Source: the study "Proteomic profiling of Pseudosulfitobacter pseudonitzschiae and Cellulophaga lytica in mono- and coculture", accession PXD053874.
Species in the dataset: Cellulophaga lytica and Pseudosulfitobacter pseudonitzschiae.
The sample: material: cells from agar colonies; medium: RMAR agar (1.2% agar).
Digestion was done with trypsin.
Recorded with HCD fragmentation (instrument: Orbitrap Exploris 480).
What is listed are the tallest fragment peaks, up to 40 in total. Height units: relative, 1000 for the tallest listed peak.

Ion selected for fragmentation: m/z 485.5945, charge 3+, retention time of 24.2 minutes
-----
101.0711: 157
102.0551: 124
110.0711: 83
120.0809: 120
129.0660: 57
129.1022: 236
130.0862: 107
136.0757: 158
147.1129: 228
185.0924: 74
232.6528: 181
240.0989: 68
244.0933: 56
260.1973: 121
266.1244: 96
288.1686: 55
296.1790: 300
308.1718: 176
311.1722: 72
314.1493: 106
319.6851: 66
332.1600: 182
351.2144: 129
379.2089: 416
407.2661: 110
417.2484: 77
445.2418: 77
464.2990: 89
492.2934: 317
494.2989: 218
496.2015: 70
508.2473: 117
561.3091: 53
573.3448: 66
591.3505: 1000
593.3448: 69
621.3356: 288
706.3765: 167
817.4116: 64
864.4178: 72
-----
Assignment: LGHAIEQDPSFLK - almost certain
Elemental formula: C66H103N17O20
Monoisotopic mass: 1453.7565 Da
Share of listed intensity explained: 85%
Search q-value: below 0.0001
Taxon: Cellulophaga lytica
Observed mass: 1453.762 Da
Ions assigned: {"101.07": "Imm-Q", "102.06": "Imm-E", "110.07": "Imm-H", "120.08": "Imm-F", "129.10": "y1-H2O", "130.09": "y1-NH3", "147.11": "y1", "185.09": "PS internal", "244.09": "QD internal", "260.20": "y2", "266.12": "GHA internal", "296.18": "y5 2+", "308.17": "b3", "311.17": "b6 2+", "314.15": "PSF-H2O internal", "332.16": "PSF internal", "351.21": "a4", "379.21": "b4", "407.27": "y3", "445.24": "PSFL internal", "464.30": "a5", "492.29": "b5", "494.30": "y4", "573.34": "y5-H2O", "591.35": "y5", "593.34": "a6", "621.34": "b6", "706.38": "y6", "817.41": "y7-NH3", "864.42": "b8"}